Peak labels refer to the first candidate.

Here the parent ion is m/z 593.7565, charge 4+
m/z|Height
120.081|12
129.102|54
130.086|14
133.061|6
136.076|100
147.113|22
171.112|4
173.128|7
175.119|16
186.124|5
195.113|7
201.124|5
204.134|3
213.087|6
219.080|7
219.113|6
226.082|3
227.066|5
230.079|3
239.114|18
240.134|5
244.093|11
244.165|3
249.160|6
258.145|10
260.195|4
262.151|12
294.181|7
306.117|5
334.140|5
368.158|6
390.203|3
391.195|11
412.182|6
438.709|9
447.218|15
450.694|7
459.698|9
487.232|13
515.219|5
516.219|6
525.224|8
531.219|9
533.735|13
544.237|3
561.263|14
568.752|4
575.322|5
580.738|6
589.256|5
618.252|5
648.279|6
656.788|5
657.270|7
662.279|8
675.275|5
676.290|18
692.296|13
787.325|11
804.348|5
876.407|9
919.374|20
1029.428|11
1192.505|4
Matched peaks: 147.11 = y1 +K; 390.20 = y3 +NE; 447.22 = y4 +G; 561.26 = y5 +N; 676.29 = y6 +D; 804.35 = y7 +Q; 919.37 = y8 +D; 239.11 = b2 +HT; 368.16 = b3 +E; 531.22 = b4 +Y; 618.25 = b5 +S; 675.28 = b6 +G; 459.70 = b8++ +KD; 525.22 = b9++ +M; 589.26 = b10++ +Q; 129.10 = y1-H2O; 130.09 = y1-NH3; 258.15 = y2-H2O; 544.24 = y5-NH3; 787.33 = y7-NH3; 657.27 = b6-H2O; 450.69 = b8-H2O++; 516.22 = b9-H2O++; 580.74 = b10-NH3++; 186.12 = int. GK; 230.08 = int. DN; 244.09 = int. DQ; 136.08 = immonium Y
Best candidate: HTEYSGKDMQYIDQDNGNEK - secure, 99%
Modifications: none; Explained intensity: 61%; Measured neutral mass: 2370.997 Da; Residues the ladder does not order: H1-T2, K7-D8, Y11-I12, N18-E19

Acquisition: This sample is of Treponema denticola ATCC 35405 origin. Sample conditions: strain: ATCC 35405. Proteins were cut into peptides with trypsin. Instrument used: Q Exactive.